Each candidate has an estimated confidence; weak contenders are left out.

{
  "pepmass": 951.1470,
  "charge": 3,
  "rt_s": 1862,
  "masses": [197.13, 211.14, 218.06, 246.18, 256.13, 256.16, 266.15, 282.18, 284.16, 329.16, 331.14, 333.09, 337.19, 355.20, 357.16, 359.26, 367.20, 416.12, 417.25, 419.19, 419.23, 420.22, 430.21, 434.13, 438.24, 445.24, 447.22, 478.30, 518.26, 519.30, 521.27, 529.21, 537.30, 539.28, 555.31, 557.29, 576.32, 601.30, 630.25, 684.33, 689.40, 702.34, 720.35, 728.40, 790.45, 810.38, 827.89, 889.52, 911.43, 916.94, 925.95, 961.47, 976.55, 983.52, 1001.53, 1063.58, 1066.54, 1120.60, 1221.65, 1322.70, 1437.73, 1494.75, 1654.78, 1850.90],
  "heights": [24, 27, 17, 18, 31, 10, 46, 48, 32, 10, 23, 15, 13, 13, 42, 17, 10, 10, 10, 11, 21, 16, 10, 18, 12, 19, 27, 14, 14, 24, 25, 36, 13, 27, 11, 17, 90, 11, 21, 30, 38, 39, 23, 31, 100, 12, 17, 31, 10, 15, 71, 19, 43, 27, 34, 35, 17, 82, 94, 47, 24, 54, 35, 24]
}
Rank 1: TTAPSVYPLAPVC[Carbamidomethyl]GDTTGSSVTLGC[Carbamidomethyl]LVK
Assignment confidence: 99%
Calculated mass: 2850.4143 Da
Mass error: +1.7 ppm
Peak identities:
int(PV)	197.13
int(PL)	211.14
int(C[Carbamidomethyl]G)	218.06
y2	246.18
b3-H2O	256.13
int(PSV-H2O)	266.15
int(PLA)	282.18
int(PSV)	284.16
int(LGC[Carbamidomethyl])	331.14
int(C[Carbamidomethyl]GD)	333.09
int(APSV)	355.20
int(PVC[Carbamidomethyl])	357.16
y3	359.26
int(GC[Carbamidomethyl]LV)	430.21
int(C[Carbamidomethyl]GDT)	434.13
int(YPLA)	445.24
int(PSVY)	447.22
int(PLAPV)	478.30
y4	519.30
int(PVC[Carbamidomethyl]GD)	529.21
b6-H2O	539.28
b6	557.29
y5	576.32
int(PVC[Carbamidomethyl]GDT)	630.25
y6	689.40
b7-H2O	702.34
b7	720.35
y7	790.45
y16++	827.89
y8	889.52
y18-H2O++	916.94
y18++	925.95
y19++	961.47
y9	976.55
b10-H2O	983.52
b10	1001.53
y10	1063.58
y21++	1066.54
y11	1120.60
y12	1221.65
y13	1322.70
y14	1437.73
y15	1494.75
y16	1654.78
y18	1850.90

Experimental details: Sample: Mus musculus. Sample details: genotype: wild type; treatment: IgG control pull-down. Proteolysis was carried out with trypsin. How were the spectra acquired? On Q Exactive, using HCD.